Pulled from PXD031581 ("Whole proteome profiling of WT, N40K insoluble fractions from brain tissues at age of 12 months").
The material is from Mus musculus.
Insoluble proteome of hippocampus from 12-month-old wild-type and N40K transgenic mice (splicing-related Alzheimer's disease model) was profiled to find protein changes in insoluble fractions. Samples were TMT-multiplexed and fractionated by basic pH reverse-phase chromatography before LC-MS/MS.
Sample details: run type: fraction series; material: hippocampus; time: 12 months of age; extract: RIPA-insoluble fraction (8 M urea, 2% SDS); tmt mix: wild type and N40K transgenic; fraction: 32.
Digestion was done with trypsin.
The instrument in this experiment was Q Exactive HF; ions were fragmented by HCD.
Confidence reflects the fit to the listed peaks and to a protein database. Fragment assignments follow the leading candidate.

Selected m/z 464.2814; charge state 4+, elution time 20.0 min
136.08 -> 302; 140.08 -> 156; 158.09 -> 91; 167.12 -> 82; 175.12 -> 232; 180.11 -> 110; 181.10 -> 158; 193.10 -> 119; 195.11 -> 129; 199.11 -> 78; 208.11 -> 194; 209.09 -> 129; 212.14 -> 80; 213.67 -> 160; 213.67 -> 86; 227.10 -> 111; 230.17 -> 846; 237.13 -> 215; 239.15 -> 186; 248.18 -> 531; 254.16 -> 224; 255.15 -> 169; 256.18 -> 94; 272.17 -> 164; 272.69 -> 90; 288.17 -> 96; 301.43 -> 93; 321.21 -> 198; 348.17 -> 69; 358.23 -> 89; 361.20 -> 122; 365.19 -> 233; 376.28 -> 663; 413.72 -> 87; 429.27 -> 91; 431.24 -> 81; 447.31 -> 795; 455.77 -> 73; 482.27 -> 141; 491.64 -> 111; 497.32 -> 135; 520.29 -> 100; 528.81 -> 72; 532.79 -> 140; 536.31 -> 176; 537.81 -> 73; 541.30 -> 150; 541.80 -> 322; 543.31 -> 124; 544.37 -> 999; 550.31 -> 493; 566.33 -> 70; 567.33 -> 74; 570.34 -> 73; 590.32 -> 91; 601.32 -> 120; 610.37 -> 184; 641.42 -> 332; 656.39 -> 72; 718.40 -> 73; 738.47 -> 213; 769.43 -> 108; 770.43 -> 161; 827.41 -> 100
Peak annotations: y1 +K[TMT6plex] (376.28), y2 +A (447.31), y3 +P (544.37), y3^2+ (272.69), y4 +P (641.42), y4^2+ (321.21), y5 +P (738.47), y7^2+ +VR (497.32), y9^2+ +PE (610.37), y11^3+ +PR (491.64), b7^2+ (431.24), b2-H2O (208.11), b2-NH3 (209.09), b3-NH3 (365.19), b9-NH3^2+ (550.31), int. RPEV (482.27), cleaved tag (230.17)
Putative peptide: QPRPRPEVRPPPAK[TMT6plex]
Estimated confidence: near certain
Modifications: a TMT 6/10/11-plex tag on K14; Molecular formula: C80[13C]4H141N26[15N]O20; Calculated mass: 1853.0951 Da; Mass error: +0.8 ppm; Share of listed intensity explained: 48%; Bond coverage: 8 of 13; Protein match: Myelin-associated oligodendrocyte basic protein (Mobp, Q9D2P8); Location: 123-136; Protein's organism: Mus musculus; Neutral mass: 1853.096 Da; Order not shown by the fragments: Q1-R3, P4-R5, P6-E7, V8-R9